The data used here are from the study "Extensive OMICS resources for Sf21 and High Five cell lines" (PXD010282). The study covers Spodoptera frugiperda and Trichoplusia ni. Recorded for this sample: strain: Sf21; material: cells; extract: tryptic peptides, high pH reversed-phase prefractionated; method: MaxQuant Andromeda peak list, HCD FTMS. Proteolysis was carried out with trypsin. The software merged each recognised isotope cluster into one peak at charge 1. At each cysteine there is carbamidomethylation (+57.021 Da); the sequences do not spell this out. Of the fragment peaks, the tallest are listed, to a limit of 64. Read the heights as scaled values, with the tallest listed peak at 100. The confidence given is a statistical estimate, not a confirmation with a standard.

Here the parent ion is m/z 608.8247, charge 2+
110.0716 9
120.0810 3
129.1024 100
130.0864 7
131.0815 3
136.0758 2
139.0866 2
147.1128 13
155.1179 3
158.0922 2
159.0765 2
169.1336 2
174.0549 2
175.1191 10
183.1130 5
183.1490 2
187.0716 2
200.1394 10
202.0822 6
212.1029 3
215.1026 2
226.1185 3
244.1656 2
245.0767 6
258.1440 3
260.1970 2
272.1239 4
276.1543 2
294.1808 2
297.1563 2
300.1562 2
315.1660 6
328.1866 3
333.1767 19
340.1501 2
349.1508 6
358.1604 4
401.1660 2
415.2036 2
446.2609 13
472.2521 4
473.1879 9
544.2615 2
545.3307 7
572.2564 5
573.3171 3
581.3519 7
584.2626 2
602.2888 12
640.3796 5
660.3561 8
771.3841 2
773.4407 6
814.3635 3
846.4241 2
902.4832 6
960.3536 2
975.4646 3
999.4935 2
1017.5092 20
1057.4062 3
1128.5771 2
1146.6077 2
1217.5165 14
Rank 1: AKDEIDVIGEK
Confidence: 0.99
Close rivals: nothing close
PTMs: none; Monoisotopic mass: 1215.6347 Da; Explained intensity: 63%; Backbone bonds with an ion: 9 of 10; Neutral mass: 1215.635 Da; Order not fixed by the main ion series: A1-K2
Assignments:
m/z 129.1024: y(1)-18
m/z 130.0864: y(1)-17
m/z 147.1128: y(1)
m/z 183.1130: b(2)-17
m/z 200.1394: b(2)
m/z 258.1440: y(2)-18
m/z 276.1543: y(2)
m/z 297.1563: b(3)-18
m/z 300.1562: internal-IGE
m/z 315.1660: b(3)
m/z 328.1866: internal-IDV
m/z 333.1767: y(3)
m/z 340.1501: internal-DEI-18
m/z 358.1604: internal-DEI
m/z 446.2609: y(4)
m/z 473.1879: internal-DEID
m/z 545.3307: y(5)
m/z 660.3561: y(6)
m/z 771.3841: b(7)
m/z 773.4407: y(7)
m/z 902.4832: y(8)
m/z 999.4935: y(9)-18
m/z 1017.5092: y(9)
m/z 1128.5771: y(10)-17